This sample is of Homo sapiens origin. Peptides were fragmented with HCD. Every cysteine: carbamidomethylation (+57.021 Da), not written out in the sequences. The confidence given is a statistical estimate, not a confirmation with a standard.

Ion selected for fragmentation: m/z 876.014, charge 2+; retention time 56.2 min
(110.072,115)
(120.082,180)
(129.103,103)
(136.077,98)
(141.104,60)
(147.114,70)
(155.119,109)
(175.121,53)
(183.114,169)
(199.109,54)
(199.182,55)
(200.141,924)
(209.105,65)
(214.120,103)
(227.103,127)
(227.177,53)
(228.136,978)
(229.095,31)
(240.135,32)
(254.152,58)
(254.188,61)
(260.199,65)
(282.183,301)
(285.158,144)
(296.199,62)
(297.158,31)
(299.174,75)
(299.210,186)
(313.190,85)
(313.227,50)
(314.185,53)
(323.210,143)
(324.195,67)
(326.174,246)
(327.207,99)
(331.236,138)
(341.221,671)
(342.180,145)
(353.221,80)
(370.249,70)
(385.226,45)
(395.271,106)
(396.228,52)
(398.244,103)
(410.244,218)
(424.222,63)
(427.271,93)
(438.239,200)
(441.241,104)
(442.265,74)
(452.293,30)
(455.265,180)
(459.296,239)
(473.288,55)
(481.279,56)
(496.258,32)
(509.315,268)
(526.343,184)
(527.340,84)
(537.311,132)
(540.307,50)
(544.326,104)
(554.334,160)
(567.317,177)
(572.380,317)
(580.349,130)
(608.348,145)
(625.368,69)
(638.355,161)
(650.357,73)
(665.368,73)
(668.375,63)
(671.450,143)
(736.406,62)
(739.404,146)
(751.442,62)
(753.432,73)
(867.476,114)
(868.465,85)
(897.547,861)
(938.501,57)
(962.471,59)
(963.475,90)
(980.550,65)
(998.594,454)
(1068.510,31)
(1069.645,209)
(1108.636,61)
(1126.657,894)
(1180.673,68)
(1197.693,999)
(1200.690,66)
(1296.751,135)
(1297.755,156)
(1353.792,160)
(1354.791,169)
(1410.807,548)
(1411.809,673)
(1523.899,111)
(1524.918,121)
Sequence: NLLGGVAGATPEVLQALK (0.99)
Modifications: none
Share of listed intensity explained: 73%
Bonds covered: 14 of 17
Protein's organism: Homo sapiens
Order taken from the database: N1-L2, G8-A9, P11-E12
Ion assignments: y1-H2O at 129.103, y1 at 147.114, int TP at 199.109, int LL-CO at 199.182, a2 at 200.141, int GGV at 214.120, int PE at 227.103, int LL at 227.177, b2 at 228.136, y2 at 260.199, int GGVA at 285.158, int VAGA at 299.174, int LQA at 313.190, a3 at 313.227, b3-H2O at 323.210, b3-NH3 at 324.195, int PEV at 326.174, int LGGV at 327.207, y3 at 331.236, b3 at 341.221, a4 at 370.249, b4 at 398.244, a5 at 427.271, b5-NH3 at 438.239, y4-NH3 at 442.265, b5 at 455.265, y4 at 459.296, a6 at 526.343, b6-NH3 at 537.311, b6 at 554.334, int PEVLQ at 567.317, y5 at 572.380, b7-NH3 at 608.348, b7 at 625.368, int PEVLQA at 638.355, b8-NH3 at 665.368, y6 at 671.450, b9-NH3 at 736.406, b9 at 753.432, y8 at 897.547, y9 at 998.594, y11-H2O at 1108.636, y11 at 1126.657, y12-NH3 at 1180.673, y12 at 1197.693, y13 at 1296.751, y13 iso1 at 1297.755, y14 at 1353.792, y14 iso1 at 1354.791, y15 at 1410.807, y15 iso1 at 1411.809, y16 at 1523.899